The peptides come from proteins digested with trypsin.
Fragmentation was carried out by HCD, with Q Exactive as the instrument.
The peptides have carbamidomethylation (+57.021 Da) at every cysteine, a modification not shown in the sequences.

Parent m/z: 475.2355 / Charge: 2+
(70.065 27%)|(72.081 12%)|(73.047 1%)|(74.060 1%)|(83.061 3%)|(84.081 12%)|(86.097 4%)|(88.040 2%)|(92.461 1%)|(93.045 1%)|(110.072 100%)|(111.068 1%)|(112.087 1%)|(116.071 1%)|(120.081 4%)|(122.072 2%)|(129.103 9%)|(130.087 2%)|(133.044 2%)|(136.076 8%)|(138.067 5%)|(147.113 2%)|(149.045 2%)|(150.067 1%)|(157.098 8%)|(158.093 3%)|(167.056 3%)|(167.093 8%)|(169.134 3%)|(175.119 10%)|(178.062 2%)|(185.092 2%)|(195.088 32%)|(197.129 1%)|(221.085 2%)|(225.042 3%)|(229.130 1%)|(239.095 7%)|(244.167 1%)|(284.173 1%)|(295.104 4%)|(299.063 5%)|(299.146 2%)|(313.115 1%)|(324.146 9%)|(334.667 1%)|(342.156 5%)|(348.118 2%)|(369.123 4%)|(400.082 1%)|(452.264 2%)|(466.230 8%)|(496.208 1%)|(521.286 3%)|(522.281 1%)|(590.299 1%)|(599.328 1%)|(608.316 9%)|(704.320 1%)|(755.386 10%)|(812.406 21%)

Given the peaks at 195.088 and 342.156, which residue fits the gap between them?
Difference 147.068, in line with phenylalanine (F) (residue mass 147.068).

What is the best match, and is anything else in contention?
HGFSGFAAR
P(correct): 99%

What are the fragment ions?
y1 = 175.119 | y5 = 521.286 | y6 = 608.316 | y7 = 755.386 | y8 = 812.406 | b2 = 195.088 | b3 = 342.156 | b7 = 704.320 | y1-17 = 158.093 | y2-17 = 229.130 | b3-18 = 324.146 | a2 = 167.093 | precursor-18(2+) = 466.230 | imm(H) = 110.072 | imm(R-17) = 112.087 | imm(F) = 120.081

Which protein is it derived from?
CO(2)-response secreted protease (CRSP, Q9LNU1, Arabidopsis thaliana), residues 73 to 81 (shared; other genes: 10).